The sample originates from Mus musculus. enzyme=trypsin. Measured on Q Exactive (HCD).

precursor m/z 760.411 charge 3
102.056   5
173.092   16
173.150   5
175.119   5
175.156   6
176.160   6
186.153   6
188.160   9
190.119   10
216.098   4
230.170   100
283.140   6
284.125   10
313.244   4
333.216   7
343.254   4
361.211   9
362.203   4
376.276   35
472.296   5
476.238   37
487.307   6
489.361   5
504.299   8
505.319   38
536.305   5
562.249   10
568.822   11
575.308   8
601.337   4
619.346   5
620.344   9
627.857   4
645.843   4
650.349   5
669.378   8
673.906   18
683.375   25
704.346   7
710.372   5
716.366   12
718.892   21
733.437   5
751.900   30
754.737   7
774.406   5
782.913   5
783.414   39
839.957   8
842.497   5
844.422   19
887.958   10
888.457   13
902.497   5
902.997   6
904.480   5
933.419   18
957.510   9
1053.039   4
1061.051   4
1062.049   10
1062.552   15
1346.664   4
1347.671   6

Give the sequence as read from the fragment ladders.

Precursor m/z = 760.411, charge = 3+, neutral mass = 2278.211 Da.

The y series is read from the C-terminus and starts from water plus a proton (19.018):
y1 376.276: +357.258 = K(+229.16)
y2 505.319: +129.043 = E
y3 620.344: +115.025 = D
y4 733.437: +113.093 = L/I
End of the y ladder to MH+: 1545.78 = an unassigned stretch

The b series is read from the N-terminus and starts from a proton (1.007):
b1 361.211: +360.204 = M with the terminal +229.16
b2 476.238: +115.027 = D
b3 575.308: +99.070 = V
b4 704.346: +129.038 = E
b6 933.419: +229.073 = a gap that fits D + N (order open)

The complement of y 733.437 lies 613.37 from b 933.419: an unassigned stretch

Partial sequence: (+229.16)-MDVE<229.073><613.37>LDEK(+229.16). L stands for leucine or isoleucine, which have the same mass.

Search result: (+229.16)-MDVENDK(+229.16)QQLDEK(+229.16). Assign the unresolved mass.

Gap 229.073 -> ND (229.070)
Gap 613.37 -> K(+229.16)QQ (613.375)
Peptide mass: 2278.208 Da (calculated).

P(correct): 0.99
Fragment annotation:
- 102.06: E immonium
- 230.17: tag ion
- 333.22: a1
- 361.21: b1
- 376.28: y1
- 476.24: b2
- 487.31: y2-H2O
- 505.32: y2
- 575.31: b3
- 620.34: y3
- 645.84: b7++
- 673.91: y7++
- 704.35: b4
- 733.44: y4
- 754.74: prec-NH3+++
- 887.96: b11++
- 888.46: b11++ iso1
- 902.50: y11++
- 903.00: y11++ iso1
- 933.42: b6